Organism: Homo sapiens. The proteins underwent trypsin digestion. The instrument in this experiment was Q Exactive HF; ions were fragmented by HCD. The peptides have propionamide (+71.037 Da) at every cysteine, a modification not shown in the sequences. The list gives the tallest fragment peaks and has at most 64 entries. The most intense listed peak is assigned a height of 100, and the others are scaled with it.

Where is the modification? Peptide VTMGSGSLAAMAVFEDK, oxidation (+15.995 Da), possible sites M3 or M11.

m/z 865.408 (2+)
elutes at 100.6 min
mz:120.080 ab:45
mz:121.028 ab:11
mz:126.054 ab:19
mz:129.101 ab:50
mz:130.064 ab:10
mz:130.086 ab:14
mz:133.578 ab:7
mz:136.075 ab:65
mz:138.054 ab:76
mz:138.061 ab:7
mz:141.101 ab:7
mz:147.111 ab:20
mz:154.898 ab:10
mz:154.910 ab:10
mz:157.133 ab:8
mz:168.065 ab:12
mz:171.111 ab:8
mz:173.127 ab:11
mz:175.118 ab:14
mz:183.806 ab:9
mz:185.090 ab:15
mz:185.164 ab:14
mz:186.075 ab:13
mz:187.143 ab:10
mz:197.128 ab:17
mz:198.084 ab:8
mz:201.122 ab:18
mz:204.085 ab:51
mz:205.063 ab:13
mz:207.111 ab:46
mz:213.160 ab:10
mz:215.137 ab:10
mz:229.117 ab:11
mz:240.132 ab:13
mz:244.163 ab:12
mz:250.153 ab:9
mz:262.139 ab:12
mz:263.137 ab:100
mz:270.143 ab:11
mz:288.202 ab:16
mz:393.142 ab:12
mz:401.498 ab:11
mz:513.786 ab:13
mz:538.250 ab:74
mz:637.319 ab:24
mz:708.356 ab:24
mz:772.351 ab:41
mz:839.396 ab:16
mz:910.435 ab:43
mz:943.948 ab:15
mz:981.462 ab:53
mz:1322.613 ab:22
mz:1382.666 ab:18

VTM[Oxidation]GSGSLAAMAVFEDK, modified at M3. Putting the modification on M3 matches y8 at 910.435, y9 at 981.462 and y14 at 1382.666; putting it on M11 does not.

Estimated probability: 0.99
What each peak is: 538.250 -> y4, 981.462 -> y9, 129.101 -> y1-H2O, 120.080 -> immonium F, 910.435 -> y8, 637.319 -> y5, 708.356 -> y6, 147.111 -> y1, 1382.666 -> y14, 201.122 -> b2, 839.396 -> y7, 130.086 -> y1-NH3, 393.142 -> TM[Oxidation]GS internal, 262.139 -> y2, 173.127 -> a2